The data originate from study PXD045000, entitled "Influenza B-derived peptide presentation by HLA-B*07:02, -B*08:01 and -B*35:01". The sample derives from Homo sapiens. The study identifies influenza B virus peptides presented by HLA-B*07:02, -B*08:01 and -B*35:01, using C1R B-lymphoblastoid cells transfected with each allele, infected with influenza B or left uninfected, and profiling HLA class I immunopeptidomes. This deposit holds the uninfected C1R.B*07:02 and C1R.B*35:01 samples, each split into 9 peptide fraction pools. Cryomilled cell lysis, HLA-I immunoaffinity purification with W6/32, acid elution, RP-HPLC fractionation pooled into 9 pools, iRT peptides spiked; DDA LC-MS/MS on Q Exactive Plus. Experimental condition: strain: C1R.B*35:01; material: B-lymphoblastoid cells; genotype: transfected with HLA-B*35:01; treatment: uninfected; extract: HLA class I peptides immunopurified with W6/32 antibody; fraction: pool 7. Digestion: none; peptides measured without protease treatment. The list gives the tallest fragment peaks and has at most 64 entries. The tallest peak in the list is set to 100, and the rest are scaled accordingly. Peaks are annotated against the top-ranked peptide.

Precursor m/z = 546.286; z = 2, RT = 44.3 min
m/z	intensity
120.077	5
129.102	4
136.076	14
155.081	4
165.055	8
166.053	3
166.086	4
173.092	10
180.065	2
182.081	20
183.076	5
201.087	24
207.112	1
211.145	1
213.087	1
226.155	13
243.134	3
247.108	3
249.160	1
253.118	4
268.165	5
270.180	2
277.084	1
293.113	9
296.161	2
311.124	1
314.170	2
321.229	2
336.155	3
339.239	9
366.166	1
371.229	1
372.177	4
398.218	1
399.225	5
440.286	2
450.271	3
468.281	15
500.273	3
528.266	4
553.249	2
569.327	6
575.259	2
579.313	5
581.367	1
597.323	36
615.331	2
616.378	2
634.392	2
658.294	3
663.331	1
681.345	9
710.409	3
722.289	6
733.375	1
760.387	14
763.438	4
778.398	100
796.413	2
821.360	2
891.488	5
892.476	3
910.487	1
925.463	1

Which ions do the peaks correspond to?
- y1, 182.081
- y2, 311.124
- y4, 553.249
- y5, 681.345
- y6, 778.398
- y7, 891.488
- b2, 201.087
- b3, 314.170
- b8, 910.487
- y2-H2O, 293.113
- y5-H2O, 663.331
- y6-H2O, 760.387
- b2-H2O, 183.076
- b3-H2O, 296.161
- b6-H2O, 634.392
- b7-H2O, 763.438
- b8-H2O, 892.476
- a2, 173.092
- internal IP, 211.145
- internal PK, 226.155
- internal LE, 243.134
- internal IPK, 339.239
- internal KLE, 371.229
- internal LEE, 372.177
- internal PKLE, 468.281
- internal KLEE, 500.273
- internal PKLEE, 597.323
- immonium Y, 136.076

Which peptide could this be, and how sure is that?
1. EAIPKLEEY (0.99)